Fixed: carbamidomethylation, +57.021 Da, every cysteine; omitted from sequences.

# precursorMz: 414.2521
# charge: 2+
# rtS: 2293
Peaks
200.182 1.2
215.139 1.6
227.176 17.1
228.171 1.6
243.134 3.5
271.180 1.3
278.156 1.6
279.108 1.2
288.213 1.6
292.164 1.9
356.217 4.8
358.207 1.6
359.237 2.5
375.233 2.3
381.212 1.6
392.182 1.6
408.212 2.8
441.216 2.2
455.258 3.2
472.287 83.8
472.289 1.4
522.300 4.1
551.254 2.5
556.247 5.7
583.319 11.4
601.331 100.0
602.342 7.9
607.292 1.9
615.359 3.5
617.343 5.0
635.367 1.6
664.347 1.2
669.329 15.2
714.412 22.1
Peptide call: ILEPLSR (0.98)
Mods: none | Elemental formula: C37H66N10O11 | Theoretical neutral mass: 826.4913 Da | Intensity explained: 53% | Bonds covered: 4 of 6 | Residues whose order the peaks leave open: L5-R7
What each peak is:
| m/z | ion |
|---|---|
| 215.14 | int(LE-CO) |
| 227.18 | b2 |
| 243.13 | int(LE) |
| 292.16 | y5-H2O^2 |
| 356.22 | b3 |
| 358.21 | y3-NH3 |
| 375.23 | y3 |
| 455.26 | y4-NH3 |
| 472.29 | y4 |
| 583.32 | y5-H2O |
| 601.33 | y5 |
| 635.37 | b6-H2O |
| 714.41 | y6 |

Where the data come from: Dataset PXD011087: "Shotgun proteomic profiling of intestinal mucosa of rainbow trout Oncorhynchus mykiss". This sample is of Oncorhynchus mykiss origin. Sample details: material: posterior intestinal mucosa; treatment: mock exposure (sterile tryptic soya broth); time: 3 days post exposure; extract: FASP tryptic digest. Digestion protease: trypsin. What were the spectra measured on? TripleTOF 5600.